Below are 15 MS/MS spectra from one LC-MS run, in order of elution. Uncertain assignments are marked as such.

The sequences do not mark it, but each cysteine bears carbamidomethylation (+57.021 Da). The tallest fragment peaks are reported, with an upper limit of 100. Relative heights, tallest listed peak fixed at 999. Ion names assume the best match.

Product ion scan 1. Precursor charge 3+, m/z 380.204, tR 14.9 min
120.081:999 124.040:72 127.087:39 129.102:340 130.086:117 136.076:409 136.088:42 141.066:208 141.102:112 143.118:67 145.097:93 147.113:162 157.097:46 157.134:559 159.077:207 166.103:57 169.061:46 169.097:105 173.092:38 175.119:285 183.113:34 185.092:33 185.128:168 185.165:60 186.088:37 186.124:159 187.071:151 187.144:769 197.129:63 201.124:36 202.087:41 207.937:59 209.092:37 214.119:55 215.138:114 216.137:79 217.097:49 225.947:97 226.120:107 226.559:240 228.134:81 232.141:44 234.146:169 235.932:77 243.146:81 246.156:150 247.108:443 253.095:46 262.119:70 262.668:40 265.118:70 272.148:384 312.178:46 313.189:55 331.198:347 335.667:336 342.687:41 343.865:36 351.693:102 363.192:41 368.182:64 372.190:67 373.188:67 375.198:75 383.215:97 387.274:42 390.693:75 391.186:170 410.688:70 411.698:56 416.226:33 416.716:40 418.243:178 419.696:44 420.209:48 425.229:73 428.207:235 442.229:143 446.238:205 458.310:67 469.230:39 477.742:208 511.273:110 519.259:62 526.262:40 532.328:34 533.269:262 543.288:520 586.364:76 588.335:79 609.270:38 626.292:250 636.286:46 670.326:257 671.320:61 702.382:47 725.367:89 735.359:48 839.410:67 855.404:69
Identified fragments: 157.134 -> a2+; 175.119 -> y1+; 185.128 -> b2+; 232.141 -> y2+; 335.667 -> y6++; 390.693 -> y7-H2O++; 391.186 -> y7-NH3++; 418.243 -> y4+; 419.696 -> y8-NH3++; 428.207 -> y8++; 469.230 -> y9-NH3++; 477.742 -> y9++; 533.269 -> y5+; 670.326 -> y6+; 855.404 -> y8+
Rank 1: ALVGQHDSVGR
Posterior probability: 0.99
Residues whose order the peaks leave open: A1-L2, G4-Q5, S8-V9
Likely co-fragmented peptide: GEINVDQAHR/3 at m/z 380.19, with 187.071 -> b2+; 312.178 -> y2+; 383.215 -> y3+; 511.273 -> y4+; 725.367 -> y6+; 839.410 -> y7+

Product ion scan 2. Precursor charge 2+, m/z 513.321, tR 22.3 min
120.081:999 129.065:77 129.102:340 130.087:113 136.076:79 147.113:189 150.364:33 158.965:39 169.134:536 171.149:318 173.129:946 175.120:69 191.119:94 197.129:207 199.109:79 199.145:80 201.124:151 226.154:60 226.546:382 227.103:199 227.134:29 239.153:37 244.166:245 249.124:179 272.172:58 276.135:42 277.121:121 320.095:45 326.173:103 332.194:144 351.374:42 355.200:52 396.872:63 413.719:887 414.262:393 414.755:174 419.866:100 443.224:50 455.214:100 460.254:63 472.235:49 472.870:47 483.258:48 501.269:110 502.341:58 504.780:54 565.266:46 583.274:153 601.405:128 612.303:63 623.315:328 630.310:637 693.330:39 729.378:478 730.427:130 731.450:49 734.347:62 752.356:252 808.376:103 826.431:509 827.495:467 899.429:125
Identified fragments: 129.102 -> y1-H2O+; 130.087 -> y1-NH3+; 147.113 -> y1+; 171.149 -> a2+; 199.145 -> b2+; 502.341 -> y5+; 601.405 -> y6+; 827.495 -> y8+
Rank 1: VVPEVLGGKK
Posterior probability: 0.90
Residues whose order the peaks leave open: P3-E4, L6-K9
Likely co-fragmented peptide: GAFEYQGQK/2 at m/z 514.25, with 129.065 -> b2+; 276.135 -> b3+; 332.194 -> y3+; 460.254 -> y4+; 623.315 -> y5+; 752.356 -> y6+; 899.429 -> y7+

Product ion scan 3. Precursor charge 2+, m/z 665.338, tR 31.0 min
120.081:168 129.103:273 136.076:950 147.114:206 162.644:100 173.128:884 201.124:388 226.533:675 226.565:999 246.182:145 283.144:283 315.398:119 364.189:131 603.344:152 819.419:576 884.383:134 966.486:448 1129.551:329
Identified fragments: 120.081 -> imm(F); 129.103 -> y1-H2O+; 136.076 -> imm(Y); 147.114 -> y1+; 173.128 -> a2+; 201.124 -> b2+; 246.182 -> y2+; 364.189 -> b3+; 603.344 -> y6+; 819.419 -> y8+; 966.486 -> y9+; 1129.551 -> y10+
Rank 1: SLYFTDGGKDVK
Posterior probability: 0.99
Residues whose order the peaks leave open: S1-L2, T5-D6, G7-D10

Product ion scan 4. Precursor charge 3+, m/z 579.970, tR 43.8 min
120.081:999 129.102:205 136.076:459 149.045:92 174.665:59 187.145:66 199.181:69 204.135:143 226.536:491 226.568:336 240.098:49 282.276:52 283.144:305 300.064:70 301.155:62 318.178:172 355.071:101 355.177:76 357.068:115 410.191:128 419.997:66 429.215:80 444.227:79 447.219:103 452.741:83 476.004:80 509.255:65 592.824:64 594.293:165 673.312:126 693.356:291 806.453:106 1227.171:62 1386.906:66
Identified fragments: 120.081 -> imm(F); 129.102 -> y1-H2O+; 136.076 -> imm(Y); 204.135 -> y2+; 283.144 -> a2+; 301.155 -> y3-NH3+; 318.178 -> y3+; 410.191 -> b6++; 429.215 -> y4-H2O+; 447.219 -> y4+; 592.824 -> y10++; 594.293 -> y5+; 673.312 -> b5-H2O+; 693.356 -> y6+; 806.453 -> y7+
Rank 1: FYDKHQLIVFENGK
Posterior probability: 0.99
Residues whose order the peaks leave open: F1-K4, H5-Q6, G13-K14

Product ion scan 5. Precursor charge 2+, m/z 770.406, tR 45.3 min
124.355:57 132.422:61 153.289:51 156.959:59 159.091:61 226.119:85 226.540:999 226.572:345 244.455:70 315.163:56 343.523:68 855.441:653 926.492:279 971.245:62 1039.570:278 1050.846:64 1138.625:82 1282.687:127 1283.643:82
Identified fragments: 159.091 -> imm(W); 226.119 -> internal PQ; 855.441 -> y10+; 926.492 -> y11+; 1039.570 -> y12+; 1138.625 -> y13+; 1282.687 -> y15+
Rank 1: WAGSVIAPQGAAAGGAR
Posterior probability: 0.90
Residues whose order the peaks leave open: W1-A2, G3-S4, P8-R17

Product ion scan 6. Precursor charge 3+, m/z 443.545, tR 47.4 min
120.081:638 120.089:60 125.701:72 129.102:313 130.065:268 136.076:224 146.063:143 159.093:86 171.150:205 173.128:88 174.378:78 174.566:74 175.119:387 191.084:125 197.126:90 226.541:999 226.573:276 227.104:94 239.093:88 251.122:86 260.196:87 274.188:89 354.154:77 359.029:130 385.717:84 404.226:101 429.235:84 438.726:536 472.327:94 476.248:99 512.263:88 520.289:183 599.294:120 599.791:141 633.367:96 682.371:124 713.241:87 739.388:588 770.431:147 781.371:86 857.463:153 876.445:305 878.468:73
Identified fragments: 120.081 -> imm(F); 175.119 -> y1+; 191.084 -> a2+; 274.188 -> y2+; 404.226 -> y3-NH3+; 438.726 -> y7++; 512.263 -> y8++; 599.294 -> y10++; 599.791 -> y10++ M+1; 682.371 -> y5+; 739.388 -> y6+; 876.445 -> y7+
Rank 1: MSSFHGNFFVR
Posterior probability: 0.99
Residues whose order the peaks leave open: N7-F9

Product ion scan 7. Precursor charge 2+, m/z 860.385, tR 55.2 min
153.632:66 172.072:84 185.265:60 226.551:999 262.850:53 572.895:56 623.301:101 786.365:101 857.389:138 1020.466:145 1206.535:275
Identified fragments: 172.072 -> b2+; 623.301 -> y7+; 786.365 -> y8+; 857.389 -> y9+; 1020.466 -> y10+; 1206.535 -> y11+
Rank 1: NGADGVWYAYSTSSGGK
Posterior probability: 0.90
Residues whose order the peaks leave open: N1-G2, A3-V6, S11-K17

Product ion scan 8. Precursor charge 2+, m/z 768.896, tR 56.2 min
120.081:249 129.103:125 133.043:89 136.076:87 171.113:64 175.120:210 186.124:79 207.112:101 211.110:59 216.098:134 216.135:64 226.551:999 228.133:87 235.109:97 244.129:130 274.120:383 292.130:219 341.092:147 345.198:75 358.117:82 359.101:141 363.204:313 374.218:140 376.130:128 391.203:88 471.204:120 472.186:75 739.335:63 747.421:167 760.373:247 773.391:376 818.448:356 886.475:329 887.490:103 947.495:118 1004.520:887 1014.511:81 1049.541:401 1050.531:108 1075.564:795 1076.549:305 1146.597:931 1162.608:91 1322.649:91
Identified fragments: 120.081 -> imm(F); 133.043 -> imm(C(cam)); 171.113 -> internal VA; 175.120 -> y1+; 207.112 -> a2+; 228.133 -> internal GVA; 235.109 -> b2+; 244.129 -> internal SGV; 274.120 -> b3-H2O+; 292.130 -> b3+; 363.204 -> a4+; 391.203 -> b4+; 747.421 -> y6+; 760.373 -> p-NH3++; 818.448 -> y7+; 947.495 -> y8+; 1004.520 -> y9+; 1075.564 -> y10+; 1146.597 -> y11+
Rank 1: FSGVAAGEACTVVLR
Posterior probability: 0.99
Residues whose order the peaks leave open: F1-S2, C10-L14

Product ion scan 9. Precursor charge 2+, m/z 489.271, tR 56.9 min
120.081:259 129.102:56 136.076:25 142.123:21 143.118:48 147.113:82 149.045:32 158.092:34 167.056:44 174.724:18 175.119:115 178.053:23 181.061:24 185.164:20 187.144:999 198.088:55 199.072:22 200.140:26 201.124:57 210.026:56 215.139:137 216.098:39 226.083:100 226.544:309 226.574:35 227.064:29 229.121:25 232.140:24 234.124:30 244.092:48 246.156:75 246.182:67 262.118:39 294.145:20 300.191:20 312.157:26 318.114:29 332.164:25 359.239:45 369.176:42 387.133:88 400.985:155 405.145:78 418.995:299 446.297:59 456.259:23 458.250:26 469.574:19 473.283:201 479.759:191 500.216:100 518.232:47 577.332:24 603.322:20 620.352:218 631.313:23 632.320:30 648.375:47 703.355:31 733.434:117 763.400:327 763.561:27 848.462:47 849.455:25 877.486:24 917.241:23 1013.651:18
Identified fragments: 129.102 -> y1-H2O+; 147.113 -> y1+; 187.144 -> a2+; 215.139 -> b2+; 246.182 -> y2+; 300.191 -> internal SLV; 312.157 -> b3-H2O+; 318.114 -> internal DAM; 332.164 -> internal MSL; 405.145 -> internal DAMS; 446.297 -> y4+; 577.332 -> y5+; 648.375 -> y6+; 763.400 -> y7+
Rank 1: TLDAMSLVK
Posterior probability: 0.99
Residues whose order the peaks leave open: T1-L2, S6-L7

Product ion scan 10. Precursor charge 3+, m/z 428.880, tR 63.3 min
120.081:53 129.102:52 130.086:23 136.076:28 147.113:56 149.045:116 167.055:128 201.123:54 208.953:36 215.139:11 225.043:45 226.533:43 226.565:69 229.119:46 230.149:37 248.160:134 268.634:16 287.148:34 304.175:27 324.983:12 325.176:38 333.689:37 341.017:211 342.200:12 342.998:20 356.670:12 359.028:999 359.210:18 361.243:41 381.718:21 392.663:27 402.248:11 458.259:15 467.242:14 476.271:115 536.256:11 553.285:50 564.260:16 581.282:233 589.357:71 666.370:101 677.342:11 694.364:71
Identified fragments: 120.081 -> imm(F); 129.102 -> y1-H2O+; 130.086 -> y1-NH3+; 147.113 -> y1+; 536.256 -> y9++; 564.260 -> y5-NH3+; 581.282 -> y5+; 677.342 -> y6-NH3+; 694.364 -> y6+
Rank 1: GRTEM[Oxidation]LEAFSK
Posterior probability: 0.90
Residues whose order the peaks leave open: G1-R2, T3-M5, E7-S10
Likely co-fragmented peptide: FRYNILDLTK/3 at m/z 428.24, with 248.160 -> y2+; 304.175 -> b2+; 361.243 -> y3+; 467.242 -> b3+; 476.271 -> y4+; 589.357 -> y5+

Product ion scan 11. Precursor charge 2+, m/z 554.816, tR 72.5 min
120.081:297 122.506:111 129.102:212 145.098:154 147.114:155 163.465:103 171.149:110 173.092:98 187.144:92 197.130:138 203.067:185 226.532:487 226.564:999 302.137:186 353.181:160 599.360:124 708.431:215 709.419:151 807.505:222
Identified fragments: 120.081 -> imm(F); 129.102 -> y1-H2O+; 147.114 -> y1+; 203.067 -> b2+; 302.137 -> b3+; 708.431 -> y6+; 807.505 -> y7+
Rank 1: SDVVTSFLIK
Posterior probability: 0.90
Residues whose order the peaks leave open: S1-D2, T5-I9

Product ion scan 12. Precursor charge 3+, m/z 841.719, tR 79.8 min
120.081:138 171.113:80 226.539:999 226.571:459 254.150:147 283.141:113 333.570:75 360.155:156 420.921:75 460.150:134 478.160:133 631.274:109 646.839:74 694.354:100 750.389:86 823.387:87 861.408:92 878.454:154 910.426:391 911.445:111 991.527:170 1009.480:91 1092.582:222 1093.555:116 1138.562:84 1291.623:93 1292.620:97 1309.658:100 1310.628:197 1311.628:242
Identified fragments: 120.081 -> imm(F); 631.274 -> b6+; 694.354 -> y5+; 823.387 -> y6+; 910.426 -> y7+; 1009.480 -> y8+; 1291.623 -> y11+; 1292.620 -> y11+ M+1
Rank 1: VGDPFDPDNFQGPQVSEVQYER
Posterior probability: 0.90
Residues whose order the peaks leave open: V1-D6, P7-Q11, G12-Q14, V18-R22

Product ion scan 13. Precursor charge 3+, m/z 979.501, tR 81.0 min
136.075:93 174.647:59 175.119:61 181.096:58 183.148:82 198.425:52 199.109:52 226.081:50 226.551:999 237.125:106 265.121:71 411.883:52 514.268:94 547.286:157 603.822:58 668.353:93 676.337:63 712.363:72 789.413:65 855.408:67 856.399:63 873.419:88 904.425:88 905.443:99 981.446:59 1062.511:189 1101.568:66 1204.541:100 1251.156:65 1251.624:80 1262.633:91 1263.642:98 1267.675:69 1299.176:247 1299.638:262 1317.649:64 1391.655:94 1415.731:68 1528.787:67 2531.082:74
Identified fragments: 175.119 -> y1+; 199.109 -> a2+; 547.286 -> y5+; 676.337 -> y6+; 789.413 -> y7+; 904.425 -> y8+; 1062.511 -> y10+; 1251.624 -> b24-NH3++; 1262.633 -> b12+; 1263.642 -> b12+ M+1; 1299.176 -> y25++; 1391.655 -> y13+; 1415.731 -> b14-NH3+; 1528.787 -> b15-NH3+
Rank 1: EPLPPSAERPSTVAIESISADIEESGVR
Posterior probability: 0.90
Residues whose order the peaks leave open: E1-L3, P4-T12, V13-I15, E16-I18, S19-A20, E24-V27

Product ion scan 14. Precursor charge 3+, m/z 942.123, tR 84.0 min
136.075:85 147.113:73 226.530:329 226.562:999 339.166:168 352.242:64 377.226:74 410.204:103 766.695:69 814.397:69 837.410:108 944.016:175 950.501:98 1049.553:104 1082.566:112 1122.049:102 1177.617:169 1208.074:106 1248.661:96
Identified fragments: 136.075 -> imm(Y); 147.113 -> y1+; 339.166 -> b3+; 410.204 -> b4+; 1082.566 -> y9+; 1122.049 -> y18++; 1208.074 -> y20++
Rank 1: [Gln->pyro-Glu]-QLNAGDEYIELDRQNPGPQWEQLK
Posterior probability: 0.60
Other possibilities: another sequence or form (confidence 0.40)

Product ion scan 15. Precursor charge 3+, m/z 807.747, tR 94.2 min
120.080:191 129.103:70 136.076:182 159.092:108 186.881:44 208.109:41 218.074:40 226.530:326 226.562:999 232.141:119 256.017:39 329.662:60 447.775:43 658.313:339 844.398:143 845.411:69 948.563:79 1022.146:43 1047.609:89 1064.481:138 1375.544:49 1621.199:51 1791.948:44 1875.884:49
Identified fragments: 120.080 -> imm(F); 136.076 -> imm(Y); 159.092 -> imm(W); 232.141 -> y2+; 329.662 -> y6++; 658.313 -> y6+; 844.398 -> y7+; 948.563 -> b9+; 1047.609 -> b10+; 1064.481 -> y9+
Rank 1: KPLNPVLGEVFYGYWPDVDGR
Posterior probability: 0.90
Residues whose order the peaks leave open: K1-E9, F11-Y12, G13-Y14, P16-D19, G20-R21

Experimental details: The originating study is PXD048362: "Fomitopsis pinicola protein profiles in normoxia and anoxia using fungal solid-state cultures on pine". The sample was obtained from Fomitopsis pinicola. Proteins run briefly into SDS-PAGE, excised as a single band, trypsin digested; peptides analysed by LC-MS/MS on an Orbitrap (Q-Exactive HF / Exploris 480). The digest was prepared with trypsin. For these measurements the instrument was Orbitrap Exploris 480.